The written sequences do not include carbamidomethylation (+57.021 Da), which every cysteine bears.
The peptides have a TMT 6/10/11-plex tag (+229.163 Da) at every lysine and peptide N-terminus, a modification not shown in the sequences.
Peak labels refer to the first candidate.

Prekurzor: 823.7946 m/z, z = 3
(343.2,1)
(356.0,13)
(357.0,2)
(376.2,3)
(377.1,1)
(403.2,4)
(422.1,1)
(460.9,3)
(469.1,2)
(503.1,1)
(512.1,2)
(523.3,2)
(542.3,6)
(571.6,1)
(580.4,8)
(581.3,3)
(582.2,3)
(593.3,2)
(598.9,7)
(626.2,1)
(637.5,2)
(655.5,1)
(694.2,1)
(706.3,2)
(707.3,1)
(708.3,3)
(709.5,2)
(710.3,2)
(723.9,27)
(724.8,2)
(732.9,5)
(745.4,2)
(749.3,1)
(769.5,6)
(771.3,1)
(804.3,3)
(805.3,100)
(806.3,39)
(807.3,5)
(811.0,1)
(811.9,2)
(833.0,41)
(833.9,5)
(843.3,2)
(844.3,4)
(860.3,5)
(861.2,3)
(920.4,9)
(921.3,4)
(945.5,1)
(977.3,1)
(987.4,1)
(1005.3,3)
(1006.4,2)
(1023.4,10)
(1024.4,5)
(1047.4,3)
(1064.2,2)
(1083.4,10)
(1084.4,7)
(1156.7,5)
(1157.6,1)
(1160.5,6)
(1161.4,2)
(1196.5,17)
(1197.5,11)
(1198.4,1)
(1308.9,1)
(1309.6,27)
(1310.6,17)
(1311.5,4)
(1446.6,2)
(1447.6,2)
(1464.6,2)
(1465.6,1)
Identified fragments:
y1 +K: 376.2
y4 +QGF: 708.3
y5 +P: 805.3
y5++: 403.2
y6 +W(+31.99): 1023.4
y7 +H: 1160.5
b6: 920.4
b7 +Y: 1083.4
b8 +L: 1196.5
b8++: 598.9
b9 +I: 1309.6
b10 +H: 1446.6
b10++: 723.9
b11++ +W(+31.99): 833.0
b15++: 1047.4
y3 or y7++: 580.4
y1 isotope: 377.1
y5 isotope: 806.3
b6 isotope: 921.3
y6 isotope: 1024.4
b7 isotope: 1084.4
y7 isotope: 1161.4
b8 isotope: 1197.5
b9 isotope: 1310.6
b10 isotope: 1447.6
Top hit: LSYLDVYLIHW(+31.99)PQGFK
Probability: 90%
Modifications: dioxidation on W11
Formula: C114[13C]8H179N23[15N]2O29
Monoisotopic mass: 2468.3510 Da
Error: +4.5 ppm
Observed mass: 2468.362 Da
Order not shown by the fragments: L1-V6, Q13-F15

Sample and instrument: The sample is from Homo sapiens. Sample conditions: material: cultured cells (cell lysate); medium: RPMI with 10% FBS. Peptides were generated by digestion with trypsin. Spectra were recorded on Orbitrap Fusion Lumos using CID fragmentation. Low-resolution MS/MS; allow 0.5 m/z on fragment masses.